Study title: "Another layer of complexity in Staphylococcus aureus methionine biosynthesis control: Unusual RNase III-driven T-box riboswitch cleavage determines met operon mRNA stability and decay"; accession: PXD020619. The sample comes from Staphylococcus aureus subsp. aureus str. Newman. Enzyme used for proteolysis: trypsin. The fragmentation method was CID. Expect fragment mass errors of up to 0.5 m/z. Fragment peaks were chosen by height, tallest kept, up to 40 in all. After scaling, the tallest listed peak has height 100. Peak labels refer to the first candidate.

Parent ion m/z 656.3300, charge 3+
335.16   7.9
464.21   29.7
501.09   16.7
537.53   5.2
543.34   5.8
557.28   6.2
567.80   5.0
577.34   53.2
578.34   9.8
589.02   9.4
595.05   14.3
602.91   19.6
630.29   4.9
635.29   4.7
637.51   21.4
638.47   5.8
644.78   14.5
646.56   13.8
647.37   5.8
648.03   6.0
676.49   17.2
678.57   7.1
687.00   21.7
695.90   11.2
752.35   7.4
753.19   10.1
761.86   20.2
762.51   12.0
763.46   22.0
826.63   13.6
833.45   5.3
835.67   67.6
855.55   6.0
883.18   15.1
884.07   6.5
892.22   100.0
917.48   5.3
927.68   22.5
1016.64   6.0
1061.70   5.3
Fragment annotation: 335.16: y2 +C[Carbamidomethyl]R; 464.21: y3 +E; 577.34: y4 +I; 676.49: y5 +V; 763.46: y6 +S; 567.80: y9++ +NKE; 761.86: y12++ +C[Carbamidomethyl]DI; 835.67: y13++ +F; 892.22: y14++ +L; 595.05: y14+++; 927.68: y15++ +A; 833.45: b7; 602.91: b10++ +NKE; 646.56: b11++ +S; 695.90: b12++ +V; 752.35: b13++ +I; 826.63: y13-H2O++; 883.18: y14-H2O++; 637.51: b11-H2O++; 687.00: b12-H2O++; 578.34: y4 isotope
Interpretation: IALFC[Carbamidomethyl]DINKESVIEC[Carbamidomethyl]R
Confidence: 99%
Molecular formula: C84H139N23O27S2; Calculated mass: 1965.9652 Da; Error: +1.5 ppm; Explained intensity: 78%; Protein's organism: Staphylococcus aureus; Order not fixed by the main ion series: C5-I7, N8-E10, C15-R16